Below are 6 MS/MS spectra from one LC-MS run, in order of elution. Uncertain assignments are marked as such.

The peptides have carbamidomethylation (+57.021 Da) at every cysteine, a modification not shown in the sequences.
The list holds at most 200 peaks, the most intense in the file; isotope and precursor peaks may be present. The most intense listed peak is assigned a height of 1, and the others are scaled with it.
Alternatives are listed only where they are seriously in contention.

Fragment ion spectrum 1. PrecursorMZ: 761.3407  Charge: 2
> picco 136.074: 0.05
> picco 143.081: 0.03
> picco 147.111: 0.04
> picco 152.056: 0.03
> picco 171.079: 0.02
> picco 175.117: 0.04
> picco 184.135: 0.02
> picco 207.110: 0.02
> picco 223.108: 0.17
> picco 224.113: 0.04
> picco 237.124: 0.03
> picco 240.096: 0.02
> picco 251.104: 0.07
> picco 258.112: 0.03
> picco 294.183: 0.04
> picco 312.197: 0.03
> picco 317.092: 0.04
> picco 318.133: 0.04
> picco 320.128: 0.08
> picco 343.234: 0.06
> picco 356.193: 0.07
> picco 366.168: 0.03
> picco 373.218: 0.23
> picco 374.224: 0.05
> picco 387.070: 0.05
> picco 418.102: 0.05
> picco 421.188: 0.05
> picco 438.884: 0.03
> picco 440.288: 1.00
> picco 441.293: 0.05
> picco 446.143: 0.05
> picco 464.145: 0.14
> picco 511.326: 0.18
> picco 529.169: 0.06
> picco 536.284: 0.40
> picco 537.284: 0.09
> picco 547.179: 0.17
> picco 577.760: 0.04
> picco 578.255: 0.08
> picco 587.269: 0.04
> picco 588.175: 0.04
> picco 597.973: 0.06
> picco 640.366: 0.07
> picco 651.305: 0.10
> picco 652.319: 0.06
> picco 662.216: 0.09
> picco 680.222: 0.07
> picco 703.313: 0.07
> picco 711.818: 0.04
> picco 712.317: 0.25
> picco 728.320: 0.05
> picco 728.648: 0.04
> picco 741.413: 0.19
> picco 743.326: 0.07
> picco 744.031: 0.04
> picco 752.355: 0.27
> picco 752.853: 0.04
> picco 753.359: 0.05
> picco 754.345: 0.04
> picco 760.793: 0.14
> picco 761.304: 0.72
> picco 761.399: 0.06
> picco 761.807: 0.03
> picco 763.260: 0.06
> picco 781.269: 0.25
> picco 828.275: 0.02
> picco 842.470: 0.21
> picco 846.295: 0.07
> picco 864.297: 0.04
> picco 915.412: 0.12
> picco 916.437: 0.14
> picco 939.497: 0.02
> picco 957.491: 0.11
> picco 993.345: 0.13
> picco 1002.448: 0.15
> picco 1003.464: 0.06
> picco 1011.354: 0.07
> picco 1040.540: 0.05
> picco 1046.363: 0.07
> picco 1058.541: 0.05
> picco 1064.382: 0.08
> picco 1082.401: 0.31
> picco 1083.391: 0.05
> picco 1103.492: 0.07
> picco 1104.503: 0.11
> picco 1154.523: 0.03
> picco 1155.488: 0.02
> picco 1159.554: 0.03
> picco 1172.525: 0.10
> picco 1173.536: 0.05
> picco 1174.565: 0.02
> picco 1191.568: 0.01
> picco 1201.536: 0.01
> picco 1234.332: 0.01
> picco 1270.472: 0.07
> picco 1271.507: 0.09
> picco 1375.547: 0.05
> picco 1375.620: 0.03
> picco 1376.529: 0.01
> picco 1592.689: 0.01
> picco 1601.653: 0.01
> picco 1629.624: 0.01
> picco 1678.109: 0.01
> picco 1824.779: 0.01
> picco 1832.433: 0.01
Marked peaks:
m/z 147.111: y1
m/z 440.288: y4
m/z 511.326: y5
m/z 754.345: y6
m/z 1011.354: b8
m/z 1082.401: b9
m/z 1375.547: b12
m/z 993.345: b8-H2O
m/z 1064.382: b9-H2O
m/z 294.183: int(VPP)
m/z 136.074: imm. Y
m/z 441.293: y4 isotope
Best hit: AFSDM(ox)SLY(ph)AVPPK
Probability: 40%
Could also be: AFSDM(ox)SLY(ph)APVPK (15%); something unlisted (45%)
The order of two neighbouring residues is in doubt.

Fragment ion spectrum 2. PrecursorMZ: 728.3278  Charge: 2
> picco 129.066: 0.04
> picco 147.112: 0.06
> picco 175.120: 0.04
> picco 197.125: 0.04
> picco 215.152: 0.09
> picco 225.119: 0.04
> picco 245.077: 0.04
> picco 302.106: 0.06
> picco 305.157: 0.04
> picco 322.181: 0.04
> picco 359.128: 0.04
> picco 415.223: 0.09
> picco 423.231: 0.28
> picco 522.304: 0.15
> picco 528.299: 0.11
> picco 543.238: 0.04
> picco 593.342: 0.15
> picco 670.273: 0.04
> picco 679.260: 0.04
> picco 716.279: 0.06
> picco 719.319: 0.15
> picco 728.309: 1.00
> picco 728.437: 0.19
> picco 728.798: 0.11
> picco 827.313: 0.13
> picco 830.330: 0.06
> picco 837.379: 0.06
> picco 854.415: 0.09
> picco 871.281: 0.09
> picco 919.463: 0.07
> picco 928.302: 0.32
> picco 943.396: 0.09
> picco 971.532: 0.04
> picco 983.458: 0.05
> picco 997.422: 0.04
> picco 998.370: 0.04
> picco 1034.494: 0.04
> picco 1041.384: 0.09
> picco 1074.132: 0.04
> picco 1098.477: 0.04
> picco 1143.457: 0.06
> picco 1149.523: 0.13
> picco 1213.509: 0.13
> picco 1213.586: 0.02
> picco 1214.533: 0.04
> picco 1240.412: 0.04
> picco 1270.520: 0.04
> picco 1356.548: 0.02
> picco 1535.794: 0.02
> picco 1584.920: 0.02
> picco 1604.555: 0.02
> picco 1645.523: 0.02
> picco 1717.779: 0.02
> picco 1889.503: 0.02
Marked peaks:
m/z 175.120: y1
m/z 322.181: y2
m/z 423.231: y3
m/z 522.304: y4
m/z 593.342: y5
m/z 854.415: y7
m/z 983.458: y8
m/z 1098.477: y9
m/z 1213.509: y10
m/z 716.279: b6
m/z 305.157: y2-NH3
m/z 837.379: y7-NH3
m/z 919.463: y8-CH4SO
m/z 225.119: b2-H2O
m/z 719.319: precursor-H2O 2+
Best hit: EIDDENM(ox)AVTFR
Probability: 99%
Residues whose order the peaks leave open: E1-I2

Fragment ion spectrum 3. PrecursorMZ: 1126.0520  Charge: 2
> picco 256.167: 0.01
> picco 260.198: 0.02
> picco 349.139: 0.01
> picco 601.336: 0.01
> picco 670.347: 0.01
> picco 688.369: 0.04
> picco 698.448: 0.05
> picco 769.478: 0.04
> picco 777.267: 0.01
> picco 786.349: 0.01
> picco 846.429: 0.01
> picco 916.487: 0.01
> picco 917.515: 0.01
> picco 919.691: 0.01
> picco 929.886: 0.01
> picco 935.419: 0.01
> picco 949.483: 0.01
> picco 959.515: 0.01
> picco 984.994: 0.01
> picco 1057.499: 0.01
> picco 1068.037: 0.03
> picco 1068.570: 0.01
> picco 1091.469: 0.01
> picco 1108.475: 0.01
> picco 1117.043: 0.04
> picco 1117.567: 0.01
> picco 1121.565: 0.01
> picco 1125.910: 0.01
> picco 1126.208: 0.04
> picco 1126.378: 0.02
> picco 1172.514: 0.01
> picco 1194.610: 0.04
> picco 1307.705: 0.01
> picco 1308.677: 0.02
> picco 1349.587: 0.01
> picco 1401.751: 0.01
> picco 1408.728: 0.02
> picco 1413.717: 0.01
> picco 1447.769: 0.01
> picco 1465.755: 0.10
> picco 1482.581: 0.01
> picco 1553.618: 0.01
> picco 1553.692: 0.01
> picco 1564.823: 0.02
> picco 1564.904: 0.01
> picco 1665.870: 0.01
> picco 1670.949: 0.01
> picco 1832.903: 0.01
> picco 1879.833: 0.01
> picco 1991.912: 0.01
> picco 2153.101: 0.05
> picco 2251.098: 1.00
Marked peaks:
m/z 260.198: y2
m/z 698.448: y6
m/z 769.478: y7
m/z 1194.610: y10
m/z 1307.705: y11
m/z 1408.728: y12
m/z 1465.755: y13
m/z 1564.823: y14
m/z 1665.870: y15
m/z 1832.903: y16
m/z 256.167: b3
m/z 786.349: b7
m/z 1057.499: b10
m/z 1172.514: b11
m/z 1553.692: b14
m/z 1991.912: b18
m/z 1447.769: y13-H2O
m/z 949.483: y17-H3PO4 2+
m/z 984.994: y18-H3PO4 2+
m/z 688.369: b7-H3PO4
m/z 846.429: b9-H3PO4
m/z 959.515: b10-H3PO4
m/z 1117.043: precursor-H2O 2+
m/z 2251.098: precursor
Best hit: ALAYS(ph)TVGTLDYM(ox)APEVLLK
Probability: 75%
Could also be: ALAYST(ph)VGTLDYM(ox)APEVLLK (20%)
The site of the modification is ambiguous.

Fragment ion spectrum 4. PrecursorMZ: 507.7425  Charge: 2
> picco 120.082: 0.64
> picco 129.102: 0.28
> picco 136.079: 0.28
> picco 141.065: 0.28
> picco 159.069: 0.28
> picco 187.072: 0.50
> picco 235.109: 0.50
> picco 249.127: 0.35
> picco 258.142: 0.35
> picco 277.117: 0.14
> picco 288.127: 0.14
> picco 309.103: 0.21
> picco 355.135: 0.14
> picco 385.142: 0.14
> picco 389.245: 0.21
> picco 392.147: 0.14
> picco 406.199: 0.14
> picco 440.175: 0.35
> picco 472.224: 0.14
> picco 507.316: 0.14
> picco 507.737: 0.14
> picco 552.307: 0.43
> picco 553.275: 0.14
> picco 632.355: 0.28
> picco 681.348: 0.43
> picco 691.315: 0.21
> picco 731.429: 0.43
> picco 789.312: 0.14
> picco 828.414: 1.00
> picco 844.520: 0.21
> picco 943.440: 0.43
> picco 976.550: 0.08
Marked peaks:
m/z 389.245: y3
m/z 552.307: y4
m/z 681.348: y5
m/z 828.414: y6
m/z 943.440: y7
m/z 472.224: y7 2+
m/z 187.072: b2
m/z 129.102: y1-H2O
m/z 258.142: y2-H2O
m/z 406.199: y6-NH3 2+
m/z 277.117: int(FE)
m/z 392.147: int(DFE)
m/z 120.082: imm. F
m/z 136.079: imm. Y
Best hit: ADFEYLEK
Probability: 99%
Residues whose order the peaks leave open: L6-K8

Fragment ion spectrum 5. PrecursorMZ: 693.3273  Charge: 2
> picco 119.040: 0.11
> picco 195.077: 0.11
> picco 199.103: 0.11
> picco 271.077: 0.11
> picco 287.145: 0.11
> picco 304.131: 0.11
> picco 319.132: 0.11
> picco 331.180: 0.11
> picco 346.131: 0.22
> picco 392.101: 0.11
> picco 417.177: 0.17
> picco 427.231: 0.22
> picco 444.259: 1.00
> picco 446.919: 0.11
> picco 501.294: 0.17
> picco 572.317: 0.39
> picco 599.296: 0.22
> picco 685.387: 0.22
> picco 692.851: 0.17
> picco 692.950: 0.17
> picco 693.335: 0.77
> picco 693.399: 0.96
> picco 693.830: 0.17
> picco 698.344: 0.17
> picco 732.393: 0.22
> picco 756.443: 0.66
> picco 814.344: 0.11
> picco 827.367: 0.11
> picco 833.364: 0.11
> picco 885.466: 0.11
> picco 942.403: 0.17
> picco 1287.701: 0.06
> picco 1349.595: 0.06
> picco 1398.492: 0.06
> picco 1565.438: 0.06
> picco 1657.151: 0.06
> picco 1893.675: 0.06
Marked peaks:
m/z 444.259: y4
m/z 572.317: y5
m/z 756.443: y7
m/z 814.344: b7
m/z 942.403: b8
m/z 427.231: y4-NH3
m/z 693.335: precursor 2+
Best hit: VS(ph)SFEALQPATR
Probability: 50%
Could also be: VSS(ph)FEALQPATR (40%)
The site of the modification is ambiguous.

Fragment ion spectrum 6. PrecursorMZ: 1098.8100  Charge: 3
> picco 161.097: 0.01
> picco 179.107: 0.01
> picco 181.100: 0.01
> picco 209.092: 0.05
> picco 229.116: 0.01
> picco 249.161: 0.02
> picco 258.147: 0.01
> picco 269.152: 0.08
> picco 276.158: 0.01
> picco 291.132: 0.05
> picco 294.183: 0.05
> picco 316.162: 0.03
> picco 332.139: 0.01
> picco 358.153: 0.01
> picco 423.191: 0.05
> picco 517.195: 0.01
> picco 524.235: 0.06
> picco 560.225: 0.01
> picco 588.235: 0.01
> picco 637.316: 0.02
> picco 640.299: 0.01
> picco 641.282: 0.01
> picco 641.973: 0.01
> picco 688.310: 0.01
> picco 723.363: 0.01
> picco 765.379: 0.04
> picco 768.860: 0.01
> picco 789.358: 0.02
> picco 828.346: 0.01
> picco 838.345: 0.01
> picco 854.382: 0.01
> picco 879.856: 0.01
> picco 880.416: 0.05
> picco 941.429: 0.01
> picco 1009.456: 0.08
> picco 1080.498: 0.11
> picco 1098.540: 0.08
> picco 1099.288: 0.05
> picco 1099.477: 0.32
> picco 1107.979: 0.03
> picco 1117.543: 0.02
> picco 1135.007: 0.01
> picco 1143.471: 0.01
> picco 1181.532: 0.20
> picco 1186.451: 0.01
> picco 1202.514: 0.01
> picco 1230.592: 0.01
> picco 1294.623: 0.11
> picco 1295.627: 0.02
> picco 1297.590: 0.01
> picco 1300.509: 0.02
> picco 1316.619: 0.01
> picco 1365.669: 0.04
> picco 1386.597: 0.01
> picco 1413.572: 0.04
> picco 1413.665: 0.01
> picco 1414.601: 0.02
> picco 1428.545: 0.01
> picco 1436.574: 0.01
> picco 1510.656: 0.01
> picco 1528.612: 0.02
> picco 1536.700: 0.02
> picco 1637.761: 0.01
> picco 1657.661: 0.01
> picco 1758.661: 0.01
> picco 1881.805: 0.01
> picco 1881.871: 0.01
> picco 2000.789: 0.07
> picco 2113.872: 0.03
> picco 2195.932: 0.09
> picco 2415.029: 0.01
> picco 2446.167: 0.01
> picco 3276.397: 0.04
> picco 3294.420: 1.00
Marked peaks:
m/z 276.158: y2
m/z 423.191: y3
m/z 524.235: y4
m/z 637.316: y5
m/z 765.379: y6
m/z 880.416: y7
m/z 1009.456: y8
m/z 1080.498: y9
m/z 1181.532: y10
m/z 1294.623: y11
m/z 1365.669: y12
m/z 1536.700: y14
m/z 768.860: y14 2+
m/z 1637.761: y15
m/z 1881.871: y17
m/z 941.429: y17 2+
m/z 229.116: b2
m/z 560.225: b5
m/z 688.310: b6
m/z 789.358: b7
m/z 1186.451: b10
m/z 1300.509: b11
m/z 1413.572: b12
m/z 1528.612: b13
m/z 1657.661: b14
m/z 879.856: b15 2+
m/z 2000.789: b18
m/z 2113.872: b19
m/z 1107.979: b20 2+
m/z 1143.471: b21 2+
m/z 2415.029: b22
m/z 258.147: y2-H2O
m/z 1117.543: y10-CH4SO
m/z 1202.514: b11-H3PO4
m/z 3294.420: precursor
m/z 1295.627: y11 isotope
Best hit: IDESDKTS(ph)TENIDETGNALTAEDQLTM(ox)EK
Probability: 65%
Could also be: IDESDKTST(ph)ENIDETGNALTAEDQLTM(ox)EK (25%); IDES(ph)DKTSTENIDETGNALTAEDQLTM(ox)EK (5%)
The site of the modification is ambiguous.

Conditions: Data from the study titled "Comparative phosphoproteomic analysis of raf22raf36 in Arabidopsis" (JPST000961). The analysed material came from Arabidopsis thaliana. The study examines how the Raf-like kinases Raf36 and Raf22, which act downstream of SnRK2 kinases, shape abscisic acid (ABA) signalling in Arabidopsis. Phosphoproteomes of wild-type and raf22raf36-1 double mutant plants were compared to find proteins phosphorylated downstream of these kinases. Protein digestion was performed with trypsin. Instrument used: TripleTOF 5600.